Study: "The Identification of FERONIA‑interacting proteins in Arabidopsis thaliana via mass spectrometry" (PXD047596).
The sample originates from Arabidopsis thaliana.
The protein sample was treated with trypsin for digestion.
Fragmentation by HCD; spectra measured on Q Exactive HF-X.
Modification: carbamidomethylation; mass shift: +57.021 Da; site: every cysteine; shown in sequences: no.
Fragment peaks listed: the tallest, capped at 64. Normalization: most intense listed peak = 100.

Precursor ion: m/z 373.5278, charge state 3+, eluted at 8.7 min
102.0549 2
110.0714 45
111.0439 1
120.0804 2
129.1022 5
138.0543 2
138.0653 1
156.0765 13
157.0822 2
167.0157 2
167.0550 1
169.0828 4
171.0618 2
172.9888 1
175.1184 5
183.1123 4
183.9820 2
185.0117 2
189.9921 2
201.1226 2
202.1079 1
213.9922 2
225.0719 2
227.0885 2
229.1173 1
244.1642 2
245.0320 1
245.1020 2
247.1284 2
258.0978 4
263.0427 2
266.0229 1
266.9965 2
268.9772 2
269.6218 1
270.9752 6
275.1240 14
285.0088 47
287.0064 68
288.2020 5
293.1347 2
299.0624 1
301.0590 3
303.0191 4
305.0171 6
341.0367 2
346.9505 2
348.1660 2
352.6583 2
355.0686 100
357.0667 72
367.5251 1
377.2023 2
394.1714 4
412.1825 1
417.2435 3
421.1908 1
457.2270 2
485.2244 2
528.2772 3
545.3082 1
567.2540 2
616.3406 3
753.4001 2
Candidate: EVHHAQEIR
Estimated probability: 99%
Mods: none
Calculated mass: 1117.5629 Da
Backbone bonds with an ion: 6 of 8
Observed mass: 1117.562 Da
Order not fixed by the main ion series: E1-V2, A5-Q6
What each peak is:
102.0549 a1
110.0714 immonium H
175.1184 y1
201.1226 a2
229.1173 b2
288.2020 y2
348.1660 b3-H2O
367.5251 p-H2O^3
377.2023 y6^2
417.2435 y3
485.2244 b4-H2O
528.2772 y4-NH3
616.3406 y5
753.4001 y6